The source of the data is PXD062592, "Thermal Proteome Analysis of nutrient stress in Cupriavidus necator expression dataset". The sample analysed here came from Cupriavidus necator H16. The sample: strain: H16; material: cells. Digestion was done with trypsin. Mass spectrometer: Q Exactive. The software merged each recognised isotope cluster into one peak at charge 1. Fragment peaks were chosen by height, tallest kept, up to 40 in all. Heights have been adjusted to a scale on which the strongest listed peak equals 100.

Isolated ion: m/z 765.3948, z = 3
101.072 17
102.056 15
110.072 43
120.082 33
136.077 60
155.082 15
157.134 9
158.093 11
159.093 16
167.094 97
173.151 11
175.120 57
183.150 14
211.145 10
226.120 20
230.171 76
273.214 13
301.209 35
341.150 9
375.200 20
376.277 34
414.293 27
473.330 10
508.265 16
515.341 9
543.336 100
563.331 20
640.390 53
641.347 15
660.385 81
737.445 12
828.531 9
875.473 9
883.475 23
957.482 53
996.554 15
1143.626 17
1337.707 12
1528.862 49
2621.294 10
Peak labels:
175.120 y1
375.200 y3
957.482 y8
301.209 b1
641.347 b4
883.475 b6
996.554 b7
1143.626 b8
1337.707 b9
158.093 y1-17
273.214 a1
101.072 Imm-Q
102.056 Imm-E
110.072 Imm-H
120.082 Imm-F
159.093 Imm-W
230.171 tag ion
Peptide: [TMT6plex]-APQDLELFH[Carbamidomethyl]PWALDAER (90%)
Elemental formula: C102[13C]4H157N26[15N]O30 | Calculated monoisotopic mass: 2293.1694 Da | Precursor mass error: -3.0 ppm | Cleavages seen: 8 of 16 | Protein: Metalloprotease PmbA (pmbA, Q0K887) | Protein positions: 121-137 | Taxon: Cupriavidus necator | Stretches of unproven order: P2-D4, L5-E6, P10-D14, A15-E16